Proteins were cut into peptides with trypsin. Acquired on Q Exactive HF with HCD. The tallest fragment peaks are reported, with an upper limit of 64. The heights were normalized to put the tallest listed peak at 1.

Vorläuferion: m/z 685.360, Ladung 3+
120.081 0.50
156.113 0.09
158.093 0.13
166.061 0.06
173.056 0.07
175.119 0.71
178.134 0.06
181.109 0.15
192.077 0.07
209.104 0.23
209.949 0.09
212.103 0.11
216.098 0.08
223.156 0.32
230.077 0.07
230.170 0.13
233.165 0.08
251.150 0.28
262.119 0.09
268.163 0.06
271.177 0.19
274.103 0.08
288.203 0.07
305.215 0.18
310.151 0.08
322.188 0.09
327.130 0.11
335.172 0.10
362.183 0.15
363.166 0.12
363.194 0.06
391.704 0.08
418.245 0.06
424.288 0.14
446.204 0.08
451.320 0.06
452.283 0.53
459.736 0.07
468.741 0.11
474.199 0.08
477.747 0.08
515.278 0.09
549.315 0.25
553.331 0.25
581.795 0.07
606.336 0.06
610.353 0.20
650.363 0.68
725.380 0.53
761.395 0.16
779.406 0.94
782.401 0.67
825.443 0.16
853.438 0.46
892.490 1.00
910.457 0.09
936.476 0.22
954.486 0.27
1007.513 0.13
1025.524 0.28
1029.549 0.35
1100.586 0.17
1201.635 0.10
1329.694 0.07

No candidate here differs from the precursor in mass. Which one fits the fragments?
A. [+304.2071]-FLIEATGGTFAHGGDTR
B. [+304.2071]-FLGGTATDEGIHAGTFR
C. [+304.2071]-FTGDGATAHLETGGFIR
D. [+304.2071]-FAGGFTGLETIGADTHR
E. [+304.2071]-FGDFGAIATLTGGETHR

Answer: C

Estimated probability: 0.99
Assigned peaks:
* 120.081 = immonium F
* 158.093 = y1-NH3+
* 173.056 = internal-GD
* 175.119 = y1+
* 181.109 = internal-AH-CO
* 209.104 = internal-AH
* 216.098 = internal-TGG
* 223.156 = internal-HL-CO
* 230.077 = internal-GDG
* 251.150 = internal-HL
* 262.119 = internal-GGF
* 271.177 = y2-NH3+
* 274.103 = internal-TGD
* 288.203 = y2+
* 305.215 = cleaved tag
* 310.151 = internal-TAH
* 322.188 = internal-AHL
* 363.166 = internal-TGGF
* 418.245 = y3-NH3+
* 424.288 = a1+
* 452.283 = b1+
* 515.278 = y9++
* 549.315 = y5+
* 553.331 = b2+
* 581.795 = b9++
* 610.353 = b3+
* 650.363 = y6+
* 725.380 = b4+
* 761.395 = y7-H2O+
* 779.406 = y7+
* 782.401 = b5+
* 825.443 = a6+
* 853.438 = b6+
* 892.490 = y8+
* 936.476 = b7-H2O+
* 954.486 = b7+
* 1007.513 = b8-H2O+
* 1025.524 = b8+
* 1029.549 = y9+
* 1100.586 = y10+
* 1201.635 = y11+
* 1329.694 = y13+